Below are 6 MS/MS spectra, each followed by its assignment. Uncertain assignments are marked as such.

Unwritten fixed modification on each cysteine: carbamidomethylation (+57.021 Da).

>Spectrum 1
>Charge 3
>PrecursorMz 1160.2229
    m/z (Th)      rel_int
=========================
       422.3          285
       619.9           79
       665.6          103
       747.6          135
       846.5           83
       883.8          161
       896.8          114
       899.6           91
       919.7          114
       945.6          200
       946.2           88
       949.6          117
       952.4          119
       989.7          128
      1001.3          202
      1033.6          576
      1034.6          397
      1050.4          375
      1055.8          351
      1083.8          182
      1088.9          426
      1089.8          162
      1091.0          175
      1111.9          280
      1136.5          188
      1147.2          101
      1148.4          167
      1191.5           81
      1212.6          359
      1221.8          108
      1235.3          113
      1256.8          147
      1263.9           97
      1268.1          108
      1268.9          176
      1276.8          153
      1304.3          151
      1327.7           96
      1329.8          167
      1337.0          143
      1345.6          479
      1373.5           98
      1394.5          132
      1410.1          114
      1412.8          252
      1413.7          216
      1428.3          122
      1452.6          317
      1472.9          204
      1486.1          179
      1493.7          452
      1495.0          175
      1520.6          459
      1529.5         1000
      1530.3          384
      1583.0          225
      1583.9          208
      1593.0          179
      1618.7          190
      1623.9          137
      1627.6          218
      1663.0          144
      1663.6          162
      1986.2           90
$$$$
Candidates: unknown

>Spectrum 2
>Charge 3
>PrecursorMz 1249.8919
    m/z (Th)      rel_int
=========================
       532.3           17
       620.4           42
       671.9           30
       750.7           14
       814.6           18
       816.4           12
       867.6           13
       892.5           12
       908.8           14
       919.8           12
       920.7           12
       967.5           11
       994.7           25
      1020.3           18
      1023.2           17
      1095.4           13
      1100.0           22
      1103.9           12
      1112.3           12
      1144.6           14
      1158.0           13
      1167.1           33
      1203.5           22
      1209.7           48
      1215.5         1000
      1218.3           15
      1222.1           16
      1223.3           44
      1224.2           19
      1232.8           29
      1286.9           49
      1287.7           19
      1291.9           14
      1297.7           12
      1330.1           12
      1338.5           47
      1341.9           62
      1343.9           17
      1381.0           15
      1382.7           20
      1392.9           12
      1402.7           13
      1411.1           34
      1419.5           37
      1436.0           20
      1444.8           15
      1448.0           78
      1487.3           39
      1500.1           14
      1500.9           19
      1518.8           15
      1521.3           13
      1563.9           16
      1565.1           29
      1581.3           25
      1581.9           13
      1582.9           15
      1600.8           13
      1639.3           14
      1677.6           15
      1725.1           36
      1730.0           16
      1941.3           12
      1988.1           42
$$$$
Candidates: no peptide assigned

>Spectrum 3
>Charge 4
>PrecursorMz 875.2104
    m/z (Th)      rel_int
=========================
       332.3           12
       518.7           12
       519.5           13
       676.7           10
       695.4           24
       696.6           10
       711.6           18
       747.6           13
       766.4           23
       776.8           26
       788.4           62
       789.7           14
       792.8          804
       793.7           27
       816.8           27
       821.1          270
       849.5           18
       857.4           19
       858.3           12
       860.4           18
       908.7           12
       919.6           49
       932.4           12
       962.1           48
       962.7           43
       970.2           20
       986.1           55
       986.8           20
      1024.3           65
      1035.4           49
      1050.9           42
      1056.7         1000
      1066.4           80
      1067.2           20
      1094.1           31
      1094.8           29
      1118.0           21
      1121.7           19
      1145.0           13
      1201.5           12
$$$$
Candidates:
1) FALPNAEVM(+15.99)IHQPLGGAQGQATEIEIAANHILK	probable
Backbone bonds with an ion: 6 of 32
Order taken from the database: F1-A2, P4-N5, A6-Q12, P13-I26, A28-K33
Ion assignments: 1056.7 y(30)^3+, 1066.4 y(21)^2+, 986.1 y(28)^3+, 1094.1 y(31)^3+, 695.4 y(6), 766.4 y(7), 696.6 y(6) iso1

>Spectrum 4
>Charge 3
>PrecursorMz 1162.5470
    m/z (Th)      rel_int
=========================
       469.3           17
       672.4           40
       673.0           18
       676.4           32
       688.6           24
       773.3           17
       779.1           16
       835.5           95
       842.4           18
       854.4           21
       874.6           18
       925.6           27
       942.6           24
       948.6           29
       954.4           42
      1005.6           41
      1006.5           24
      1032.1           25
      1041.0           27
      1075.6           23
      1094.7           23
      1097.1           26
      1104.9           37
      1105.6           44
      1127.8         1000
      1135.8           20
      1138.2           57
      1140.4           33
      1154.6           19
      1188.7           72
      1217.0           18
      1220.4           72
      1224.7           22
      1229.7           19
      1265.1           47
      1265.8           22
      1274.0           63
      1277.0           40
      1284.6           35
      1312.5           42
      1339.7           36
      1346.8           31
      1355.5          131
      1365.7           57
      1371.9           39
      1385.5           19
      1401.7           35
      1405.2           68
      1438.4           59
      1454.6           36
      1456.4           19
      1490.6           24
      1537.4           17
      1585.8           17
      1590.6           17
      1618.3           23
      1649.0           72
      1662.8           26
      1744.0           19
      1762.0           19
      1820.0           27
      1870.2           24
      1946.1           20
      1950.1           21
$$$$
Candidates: not identified

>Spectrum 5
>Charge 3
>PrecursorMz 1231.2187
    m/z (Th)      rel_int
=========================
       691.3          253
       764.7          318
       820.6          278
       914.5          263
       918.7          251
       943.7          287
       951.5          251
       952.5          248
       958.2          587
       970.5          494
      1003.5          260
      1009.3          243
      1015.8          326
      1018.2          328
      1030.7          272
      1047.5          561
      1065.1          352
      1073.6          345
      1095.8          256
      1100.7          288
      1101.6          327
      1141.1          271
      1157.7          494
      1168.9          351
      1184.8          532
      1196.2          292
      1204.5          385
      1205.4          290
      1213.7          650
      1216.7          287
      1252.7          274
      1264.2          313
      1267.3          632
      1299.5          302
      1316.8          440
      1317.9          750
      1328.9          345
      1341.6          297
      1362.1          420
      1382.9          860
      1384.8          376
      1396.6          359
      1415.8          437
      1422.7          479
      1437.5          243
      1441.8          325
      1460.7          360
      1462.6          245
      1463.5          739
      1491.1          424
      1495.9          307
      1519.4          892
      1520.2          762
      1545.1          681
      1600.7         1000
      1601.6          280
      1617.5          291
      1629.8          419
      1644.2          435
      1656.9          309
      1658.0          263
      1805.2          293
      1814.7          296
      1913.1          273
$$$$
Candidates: unidentified

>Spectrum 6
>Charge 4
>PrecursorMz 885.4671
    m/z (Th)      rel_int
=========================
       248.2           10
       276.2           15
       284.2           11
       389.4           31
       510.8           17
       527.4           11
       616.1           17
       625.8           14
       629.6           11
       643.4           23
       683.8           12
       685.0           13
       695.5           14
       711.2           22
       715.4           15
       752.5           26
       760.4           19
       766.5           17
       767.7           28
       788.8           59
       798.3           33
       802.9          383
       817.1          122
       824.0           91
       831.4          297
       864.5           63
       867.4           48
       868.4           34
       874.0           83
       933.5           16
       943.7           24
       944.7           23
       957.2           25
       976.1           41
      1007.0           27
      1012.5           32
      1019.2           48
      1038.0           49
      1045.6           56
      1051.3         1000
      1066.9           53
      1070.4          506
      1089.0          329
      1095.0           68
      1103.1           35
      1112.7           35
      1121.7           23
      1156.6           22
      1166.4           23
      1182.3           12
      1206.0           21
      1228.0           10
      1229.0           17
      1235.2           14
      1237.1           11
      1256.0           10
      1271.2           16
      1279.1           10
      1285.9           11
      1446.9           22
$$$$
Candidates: no peptide assigned

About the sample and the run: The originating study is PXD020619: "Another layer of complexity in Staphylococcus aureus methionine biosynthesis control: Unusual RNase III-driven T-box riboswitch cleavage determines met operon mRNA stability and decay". Organism of origin: Staphylococcus aureus subsp. aureus str. Newman. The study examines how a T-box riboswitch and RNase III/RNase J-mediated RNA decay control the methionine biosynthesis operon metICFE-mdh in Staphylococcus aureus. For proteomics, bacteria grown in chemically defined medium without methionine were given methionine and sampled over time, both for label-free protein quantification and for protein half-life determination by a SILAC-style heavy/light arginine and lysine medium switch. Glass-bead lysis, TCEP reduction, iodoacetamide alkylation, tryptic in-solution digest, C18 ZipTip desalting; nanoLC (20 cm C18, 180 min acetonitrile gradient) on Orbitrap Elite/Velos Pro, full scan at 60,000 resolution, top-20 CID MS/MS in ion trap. Protease for the digest: trypsin. The fragment scans are low resolution (about ±0.5 m/z).